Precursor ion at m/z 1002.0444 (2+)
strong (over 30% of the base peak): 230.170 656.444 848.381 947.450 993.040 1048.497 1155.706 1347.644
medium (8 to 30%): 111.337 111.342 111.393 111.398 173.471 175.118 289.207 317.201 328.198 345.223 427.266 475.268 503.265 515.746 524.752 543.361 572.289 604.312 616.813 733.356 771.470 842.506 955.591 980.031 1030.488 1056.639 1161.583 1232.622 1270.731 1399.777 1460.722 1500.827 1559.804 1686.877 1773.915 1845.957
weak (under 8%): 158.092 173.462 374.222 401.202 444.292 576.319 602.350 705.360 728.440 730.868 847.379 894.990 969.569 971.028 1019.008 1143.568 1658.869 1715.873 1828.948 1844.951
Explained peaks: y1-NH3 = 158.092, y1 = 175.118, cleaved tag = 230.170, a1 = 289.207, b1 = 317.201, y3-NH3 = 328.198, y3 = 345.223, b2 = 374.222, internal TIAD = 401.202, y4-NH3 = 427.266, y4 = 444.292, a3 = 475.268, b3 = 503.265, y5 = 543.361, a4 = 576.319, b4 = 604.312, y6 = 656.444, a5 = 705.360, b5 = 733.356, y7 = 771.470, y8 = 842.506, b6 = 848.381, b7 = 947.450, y9 = 955.591, precursor-H2O++ = 993.040, b8-H2O = 1030.488, b8 = 1048.497, y10 = 1056.639, b9-H2O = 1143.568, y11 = 1155.706, b9 = 1161.583, b10 = 1232.622, y12 = 1270.731, b11 = 1347.644, y13 = 1399.777, b12 = 1460.722, y14 = 1500.827, b13 = 1559.804, b14 = 1658.869, y16 = 1686.877, b15 = 1715.873
Top candidate: (tmt)-SGETEDVTIADIVVGIR - secure, 99%
Molecular formula: C83[13C]4H148N21[15N]O31
Theoretical neutral mass: 2002.0785 Da
Intensity explained: 78%
Bond coverage: 16 of 16
Protein's organism: Chaetomium thermophilum
Order taken from the database: none

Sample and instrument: The biological material was derived from Thermochaetoides thermophila. Conditions of this sample: strain: CGMCC 3.17990; material: mycelium; medium: CCM medium; time: 3 days growth; temperature: 30, 50 and 55 °C mixed in one TMT set; fraction: 8. Peptides were generated by digestion with trypsin. Instrument and fragmentation method: Q Exactive Plus, HCD.